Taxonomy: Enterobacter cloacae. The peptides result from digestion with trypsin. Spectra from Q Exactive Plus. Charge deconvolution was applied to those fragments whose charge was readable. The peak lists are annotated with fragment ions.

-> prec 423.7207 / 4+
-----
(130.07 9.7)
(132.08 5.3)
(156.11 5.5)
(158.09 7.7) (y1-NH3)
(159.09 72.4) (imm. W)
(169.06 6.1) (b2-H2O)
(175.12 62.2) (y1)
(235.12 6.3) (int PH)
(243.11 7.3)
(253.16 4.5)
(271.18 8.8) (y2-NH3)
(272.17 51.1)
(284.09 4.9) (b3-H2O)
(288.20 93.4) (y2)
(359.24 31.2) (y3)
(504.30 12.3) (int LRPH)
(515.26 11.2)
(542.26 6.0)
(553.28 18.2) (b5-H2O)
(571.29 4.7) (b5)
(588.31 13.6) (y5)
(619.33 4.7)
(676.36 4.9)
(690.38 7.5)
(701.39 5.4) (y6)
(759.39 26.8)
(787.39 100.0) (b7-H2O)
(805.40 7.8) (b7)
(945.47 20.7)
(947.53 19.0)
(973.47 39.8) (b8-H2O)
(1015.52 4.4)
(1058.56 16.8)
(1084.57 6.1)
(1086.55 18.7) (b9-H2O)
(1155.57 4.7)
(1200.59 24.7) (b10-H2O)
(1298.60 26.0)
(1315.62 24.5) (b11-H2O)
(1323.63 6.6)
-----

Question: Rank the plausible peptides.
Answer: {"EGDLRPHWLNDALR": "high, 99%"}